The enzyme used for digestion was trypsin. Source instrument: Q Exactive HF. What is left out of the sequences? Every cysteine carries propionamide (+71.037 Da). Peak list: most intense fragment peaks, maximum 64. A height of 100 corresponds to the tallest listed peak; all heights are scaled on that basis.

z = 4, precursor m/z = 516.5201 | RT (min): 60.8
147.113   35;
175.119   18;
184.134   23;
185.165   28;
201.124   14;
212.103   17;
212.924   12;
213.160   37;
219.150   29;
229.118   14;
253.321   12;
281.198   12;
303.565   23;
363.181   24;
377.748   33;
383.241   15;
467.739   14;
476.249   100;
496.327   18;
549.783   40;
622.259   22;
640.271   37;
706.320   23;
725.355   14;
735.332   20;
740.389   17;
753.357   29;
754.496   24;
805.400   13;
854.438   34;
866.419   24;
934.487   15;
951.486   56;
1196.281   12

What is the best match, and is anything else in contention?
TDHGATGILVFPNEDLHVK, probability 99%

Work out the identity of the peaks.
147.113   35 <y1>;
175.119   18 <unknown>;
184.134   23 <unknown>;
185.165   28 <LV-CO internal>;
201.124   14 <DL-CO internal>;
212.103   17 <PN internal>;
212.924   12 <unknown>;
213.160   37 <LV internal>;
219.150   29 <unknown>;
229.118   14 <DL internal>;
253.321   12 <unknown>;
281.198   12 <unknown>;
303.565   23 <unknown>;
363.181   24 <unknown>;
377.748   33 <unknown>;
383.241   15 <y3>;
467.739   14 <y8-NH3++>;
476.249   100 <y8++>;
496.327   18 <y4>;
549.783   40 <y9++>;
622.259   22 <b7-H2O>;
640.271   37 <b7>;
706.320   23 <PNEDLH internal>;
725.355   14 <a8>;
735.332   20 <b8-H2O>;
740.389   17 <y6>;
753.357   29 <b8>;
754.496   24 <unknown>;
805.400   13 <unknown>;
854.438   34 <y7>;
866.419   24 <unknown>;
934.487   15 <unknown>;
951.486   56 <y8>;
1196.281   12 <unknown>

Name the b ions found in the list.
b7 and b8.

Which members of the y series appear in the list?
y1, y3, y4, y6, y7, y8 and y9.